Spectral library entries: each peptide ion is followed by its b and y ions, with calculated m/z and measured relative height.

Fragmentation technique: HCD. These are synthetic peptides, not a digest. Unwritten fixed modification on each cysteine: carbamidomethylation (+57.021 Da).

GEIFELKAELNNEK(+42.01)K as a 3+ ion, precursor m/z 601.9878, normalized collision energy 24
<peak mz="147.113" i="4"/> "y1";
<peak mz="187.071" i="16"/> "b2";
<peak mz="300.155" i="10"/> "b3";
<peak mz="317.218" i="2"/> "y2";
<peak mz="394.219" i="2"/> "y6++";
<peak mz="558.306" i="6"/> "y9++";
<peak mz="560.304" i="2"/> "y4";
<peak mz="614.848" i="18"/> "y10++";
<peak mz="674.347" i="7"/> "y5";
<peak mz="679.370" i="26"/> "y11++";
<peak mz="752.904" i="100"/> "y12++";
<peak mz="787.431" i="2"/> "y6";
<peak mz="809.446" i="42"/> "y13++";
<peak mz="916.473" i="2"/> "y7";
<peak mz="987.511" i="7"/> "y8";
<peak mz="1017.525" i="2"/> "b9"

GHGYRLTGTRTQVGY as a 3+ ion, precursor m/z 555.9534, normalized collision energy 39
<peak mz="182.081" i="55"/> "y1";
<peak mz="195.088" i="83"/> "b2";
<peak mz="239.103" i="31"/> "y2";
<peak mz="252.109" i="8"/> "b3";
<peak mz="286.140" i="4"/> "b5++";
<peak mz="338.171" i="2"/> "y3";
<peak mz="393.206" i="1"/> "b7++";
<peak mz="472.241" i="2"/> "b9++";
<peak mz="550.291" i="9"/> "b10++";
<peak mz="571.274" i="2"/> "b5";
<peak mz="600.815" i="8"/> "b11++";
<peak mz="626.344" i="5"/> "y11++";
<peak mz="664.845" i="18"/> "b12++";
<peak mz="707.875" i="10"/> "y12++";
<peak mz="714.379" i="13"/> "b13++";
<peak mz="723.378" i="3"/> "y6";
<peak mz="736.386" i="100"/> "y13++";
<peak mz="742.889" i="4"/> "b14++";
<peak mz="824.426" i="2"/> "y7";
<peak mz="881.448" i="9"/> "y8";
<peak mz="982.495" i="10"/> "y9";
<peak mz="1095.579" i="8"/> "y10"

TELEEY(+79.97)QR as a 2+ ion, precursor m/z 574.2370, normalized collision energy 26
<peak mz="175.119" i="4"/> "y1";
<peak mz="231.098" i="90"/> "b2";
<peak mz="303.178" i="4"/> "y2";
<peak mz="344.182" i="17"/> "b3";
<peak mz="402.650" i="3"/> "y5++";
<peak mz="459.192" i="39"/> "y6++";
<peak mz="473.224" i="6"/> "b4";
<peak mz="523.713" i="2"/> "y7++";
<peak mz="546.207" i="18"/> "y3";
<peak mz="602.267" i="1"/> "b5";
<peak mz="675.250" i="44"/> "y4";
<peak mz="804.292" i="37"/> "y5";
<peak mz="917.376" i="100"/> "y6";
<peak mz="1046.419" i="2"/> "y7"

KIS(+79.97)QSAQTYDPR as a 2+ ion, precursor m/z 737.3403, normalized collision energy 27
<peak mz="175.119" i="3"/> "y1";
<peak mz="242.186" i="3"/> "b2";
<peak mz="272.172" i="100"/> "y2";
<peak mz="651.310" i="3"/> "y5";
<peak mz="823.371" i="2"/> "b7";
<peak mz="850.405" i="2"/> "y7";
<peak mz="937.437" i="3"/> "y8";
<peak mz="1065.496" i="3"/> "y9";
<peak mz="1202.509" i="32"/> "b10";
<peak mz="1232.494" i="2"/> "y10"

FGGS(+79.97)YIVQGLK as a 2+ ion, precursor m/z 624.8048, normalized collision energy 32
<peak mz="147.113" i="41"/> "y1";
<peak mz="205.097" i="51"/> "b2";
<peak mz="260.197" i="8"/> "y2";
<peak mz="262.119" i="27"/> "b3";
<peak mz="317.218" i="49"/> "y3";
<peak mz="410.750" i="3"/> "y7++";
<peak mz="445.277" i="61"/> "y4";
<peak mz="544.345" i="100"/> "y5";
<peak mz="657.429" i="72"/> "y6";
<peak mz="705.264" i="4"/> "b6";
<peak mz="820.493" i="38"/> "y7";
<peak mz="987.491" i="8"/> "y8";
<peak mz="1044.513" i="4"/> "y9";
<peak mz="1101.534" i="32"/> "y10"